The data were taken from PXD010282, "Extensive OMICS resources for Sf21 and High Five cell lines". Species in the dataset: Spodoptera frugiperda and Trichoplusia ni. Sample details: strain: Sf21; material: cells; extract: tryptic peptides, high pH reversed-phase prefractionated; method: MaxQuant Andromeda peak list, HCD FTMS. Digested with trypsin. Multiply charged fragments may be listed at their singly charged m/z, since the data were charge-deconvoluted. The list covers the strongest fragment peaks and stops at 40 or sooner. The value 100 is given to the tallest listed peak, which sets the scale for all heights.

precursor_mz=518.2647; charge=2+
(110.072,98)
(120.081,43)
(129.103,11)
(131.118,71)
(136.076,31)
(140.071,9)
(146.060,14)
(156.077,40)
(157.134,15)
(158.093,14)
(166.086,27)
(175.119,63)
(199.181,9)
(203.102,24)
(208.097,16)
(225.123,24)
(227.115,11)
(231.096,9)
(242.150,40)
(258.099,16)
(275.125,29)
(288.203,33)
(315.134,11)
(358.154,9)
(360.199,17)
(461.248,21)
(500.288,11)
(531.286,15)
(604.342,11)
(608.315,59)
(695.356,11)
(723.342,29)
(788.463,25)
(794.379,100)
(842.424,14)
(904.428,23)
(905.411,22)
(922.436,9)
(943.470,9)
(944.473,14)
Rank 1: LQADFTGQR
Reliability: 0.99
Elemental formula: C44H70N14O15
Precursor mass error: +0.3 ppm
Share of listed intensity explained: 44%
Bond coverage: 7 of 8
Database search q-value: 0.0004
Residues whose order the peaks leave open: G7-Q8
Fragment matches:
* 794.379 = y7
* 175.119 = y1
* 608.315 = y5
* 120.081 = F immonium
* 242.150 = b2
* 723.342 = y6
* 225.123 = b2-NH3
* 904.428 = y8-H2O
* 905.411 = y8-NH3
* 461.248 = y4
* 360.199 = y3
* 158.093 = y1-NH3
* 922.436 = y8